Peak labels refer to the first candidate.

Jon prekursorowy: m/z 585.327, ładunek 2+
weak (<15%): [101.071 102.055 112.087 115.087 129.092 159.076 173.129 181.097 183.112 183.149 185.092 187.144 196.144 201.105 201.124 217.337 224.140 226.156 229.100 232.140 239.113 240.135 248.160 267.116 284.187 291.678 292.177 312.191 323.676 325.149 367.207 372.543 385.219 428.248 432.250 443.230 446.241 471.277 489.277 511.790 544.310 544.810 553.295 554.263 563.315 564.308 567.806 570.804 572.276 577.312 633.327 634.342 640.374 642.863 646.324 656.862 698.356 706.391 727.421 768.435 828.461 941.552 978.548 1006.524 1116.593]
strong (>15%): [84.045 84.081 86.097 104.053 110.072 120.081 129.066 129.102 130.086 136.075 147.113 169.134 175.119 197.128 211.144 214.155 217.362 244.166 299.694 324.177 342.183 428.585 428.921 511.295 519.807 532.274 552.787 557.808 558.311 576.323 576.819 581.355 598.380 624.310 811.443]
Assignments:
y1: 175.119
y2: 232.140
y5: 598.380
y5++: 299.694
y6: 727.421
y7: 828.461
y8: 941.552
y8++: 471.277
y9++: 519.807
b2: 229.100
b3: 342.183
b4: 443.230
b5: 572.276
y5-NH3: 581.355
y7-NH3: 811.443
y9-NH3++: 511.295
b3-H2O: 324.177
b5-H2O: 554.263
a2: 201.105
precursor-H2O++: 576.323
precursor-NH3++: 576.819
int. PLT: 312.191
E-H2O immonium: 84.045
L/I immonium: 86.097
E immonium: 102.055
M immonium: 104.053
R-NH3 immonium: 112.087
Candidates, best first:
#1 MPLTEPLRGR (0.99)
Mods: none; Chemical formula: C50H88N16O14S; Calculated mass: 1168.6387 Da; Matched intensity: 34%; Backbone bonds with an ion: 7 of 9; From protein: E3 ubiquitin-protein ligase MYCBP2 (Mycbp2, Q7TPH6); Location: 2958-2967; Precursor neutral mass: 1168.639 Da; Order taken from the database: P6-R8

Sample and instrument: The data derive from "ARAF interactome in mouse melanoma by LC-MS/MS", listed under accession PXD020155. The biological source of the sample is Mus musculus. Experimental condition: strain: NRAS-mutated mouse melanoma cells; material: cultured melanoma cells; medium: HAM F-12 with 10% fetal bovine serum; extract: anti-ARAF immunoprecipitation, on-bead tryptic digest. Cleavage enzyme: trypsin. Mass spectrometer Q Exactive HF-X, fragmentation HCD.